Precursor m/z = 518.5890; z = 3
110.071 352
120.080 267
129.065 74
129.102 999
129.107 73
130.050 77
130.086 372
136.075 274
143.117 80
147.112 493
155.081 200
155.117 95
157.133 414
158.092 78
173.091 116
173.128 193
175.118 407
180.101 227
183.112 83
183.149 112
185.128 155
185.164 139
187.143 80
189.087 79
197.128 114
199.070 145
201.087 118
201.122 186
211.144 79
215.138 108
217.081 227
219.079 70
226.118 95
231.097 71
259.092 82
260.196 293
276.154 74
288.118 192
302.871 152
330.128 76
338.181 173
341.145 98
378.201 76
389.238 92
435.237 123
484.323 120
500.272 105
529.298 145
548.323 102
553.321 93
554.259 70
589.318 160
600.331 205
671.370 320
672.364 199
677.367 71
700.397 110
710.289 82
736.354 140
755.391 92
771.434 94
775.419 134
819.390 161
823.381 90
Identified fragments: y1+ = 147.112, y2+ = 260.196, y3+ = 389.238, y5+ = 589.318, y6+ = 736.354, b5+ = 529.298, b6+ = 600.331, b7+ = 671.370, y1-H2O+ = 129.102, y1-NH3+ = 130.086, y4-H2O+ = 500.272, y7-CH4SO+ = 819.390, b2-NH3+ = 183.112, int TDA = 288.118, int AEE = 330.128
Shortlist: {"KAITDAAM[Oxidation]M[Oxidation]AEELK": "near certain"}
PTMs: oxidation on M8 and oxidation on M9 | Calculated mass: 1552.7477 Da | Precursor error: -1.6 ppm | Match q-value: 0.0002 | Neutral mass: 1552.745 Da

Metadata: The sample derives from Mus musculus. Experimental condition: genotype: wild type; treatment: anti-MCCA antibody pull-down. Proteins were proteolysed with trypsin. Note that the data were acquired on Q Exactive with HCD fragmentation.